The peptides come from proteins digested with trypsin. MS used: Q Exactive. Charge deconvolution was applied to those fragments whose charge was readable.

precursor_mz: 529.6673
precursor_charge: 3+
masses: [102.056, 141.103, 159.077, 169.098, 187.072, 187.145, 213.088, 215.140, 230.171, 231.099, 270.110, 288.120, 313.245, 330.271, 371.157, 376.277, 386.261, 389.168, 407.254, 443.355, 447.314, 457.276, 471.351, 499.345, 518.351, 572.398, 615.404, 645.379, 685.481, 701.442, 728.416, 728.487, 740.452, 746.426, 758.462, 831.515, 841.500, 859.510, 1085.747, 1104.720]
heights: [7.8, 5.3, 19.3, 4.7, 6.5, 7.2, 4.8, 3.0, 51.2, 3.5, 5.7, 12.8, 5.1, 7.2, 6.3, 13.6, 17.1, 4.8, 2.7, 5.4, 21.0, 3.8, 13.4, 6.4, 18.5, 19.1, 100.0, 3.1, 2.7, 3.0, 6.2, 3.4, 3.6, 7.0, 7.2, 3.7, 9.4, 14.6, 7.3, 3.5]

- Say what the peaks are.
  615.404,y4
230.171,whole tag
447.314,y2
159.077,b2
572.398,internal TIK(+229.16)
518.351,y3
859.510,b6
376.277,y1
471.351,internal IK(+229.16)
288.120,b3
841.500,b6-18
102.056,Imm-E
1085.747,y6
187.145,internal TI-28
187.072,internal GE
371.157,b4-18
270.110,b3-18
443.355,internal IK(+229.16)-28
141.103,internal PA-28
213.088,internal ET-18
389.168,b4
169.098,internal PA
831.515,a6
231.099,internal ET
728.487,y5
215.140,internal TI
701.442,internal ETIK(+229.16)
685.481,internal TIK(+229.16)I

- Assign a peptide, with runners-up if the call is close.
  TGETIK(+229.16)IPAAK(+229.16)
Posterior probability: 99%
Alternative assignments: nothing close

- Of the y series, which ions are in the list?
  y1, y2, y3, y4, y5 and y6.